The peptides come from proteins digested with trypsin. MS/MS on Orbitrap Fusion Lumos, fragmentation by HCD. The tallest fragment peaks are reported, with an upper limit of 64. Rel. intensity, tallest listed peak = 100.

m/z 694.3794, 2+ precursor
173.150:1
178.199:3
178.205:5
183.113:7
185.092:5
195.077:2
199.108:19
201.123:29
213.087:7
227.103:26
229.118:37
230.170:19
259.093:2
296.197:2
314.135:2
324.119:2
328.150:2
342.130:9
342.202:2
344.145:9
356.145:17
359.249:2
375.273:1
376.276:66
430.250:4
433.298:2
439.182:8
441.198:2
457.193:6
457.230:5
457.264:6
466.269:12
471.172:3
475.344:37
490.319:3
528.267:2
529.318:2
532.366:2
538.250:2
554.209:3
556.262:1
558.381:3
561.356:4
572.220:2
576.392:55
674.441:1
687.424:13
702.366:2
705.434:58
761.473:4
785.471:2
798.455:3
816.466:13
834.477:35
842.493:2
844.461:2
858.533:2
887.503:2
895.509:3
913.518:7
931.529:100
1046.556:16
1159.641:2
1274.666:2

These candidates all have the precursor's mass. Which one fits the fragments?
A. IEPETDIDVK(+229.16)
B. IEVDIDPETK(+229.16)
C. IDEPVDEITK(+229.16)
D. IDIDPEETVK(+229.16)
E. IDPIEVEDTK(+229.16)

The peptide is IDIDPEETVK(+229.16) (D).

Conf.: 99%
Labelled peaks: 185.092: int(DP-CO), 199.108: int(PE-CO), 201.123: a2, 213.087: int(DP), 227.103: int(PE), 229.118: b2, 230.170: intact tag, 259.093: int(EE), 324.119: int(DPE-H2O), 342.130: int(DPE), 342.202: b3, 344.145: int(DID), 356.145: int(PEE), 359.249: y1-NH3, 376.276: y1, 441.198: int(DIDP), 457.193: int(PEET), 457.230: b4, 457.264: y6-H2O++, 466.269: y6++, 471.172: int(DPEE), 475.344: y2, 556.262: int(PEETV), 558.381: y3-H2O, 576.392: y3, 687.424: y4-H2O, 705.434: y4, 816.466: y5-H2O, 834.477: y5, 913.518: y6-H2O, 931.529: y6, 1046.556: y7, 1159.641: y8, 1274.666: y9